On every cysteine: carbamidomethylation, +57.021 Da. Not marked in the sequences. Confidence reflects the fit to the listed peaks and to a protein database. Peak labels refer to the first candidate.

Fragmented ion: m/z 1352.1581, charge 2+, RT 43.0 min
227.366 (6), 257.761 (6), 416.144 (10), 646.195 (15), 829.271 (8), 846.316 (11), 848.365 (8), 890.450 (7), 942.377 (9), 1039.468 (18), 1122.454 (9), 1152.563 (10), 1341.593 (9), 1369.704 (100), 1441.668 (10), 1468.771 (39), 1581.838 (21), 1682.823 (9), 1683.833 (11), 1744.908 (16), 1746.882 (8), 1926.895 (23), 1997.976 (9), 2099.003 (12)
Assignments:
829.27  b8-NH3
846.32  b8
942.38  b9-NH3
1122.45  b10
1369.70  y12
1468.77  y13
1581.84  y14
1744.91  y15
Peptide: SINDADDDIYIVPTIQSSFYDIAK
ID confidence: low
Could also be: none in contention
Neutral mass: 2702.302 Da

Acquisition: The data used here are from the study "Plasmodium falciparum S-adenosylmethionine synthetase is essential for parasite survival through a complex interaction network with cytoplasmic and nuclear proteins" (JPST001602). Conditions of this sample: organism: Plasmodium falciparum; strain: NF54; extract: streptavidin pull-down of biotinylated proteins; method: nanoLC-MS/MS Orbitrap Exploris 480 DDA positive mode. The proteins had been digested by trypsin. Which fragmentation method? HCD.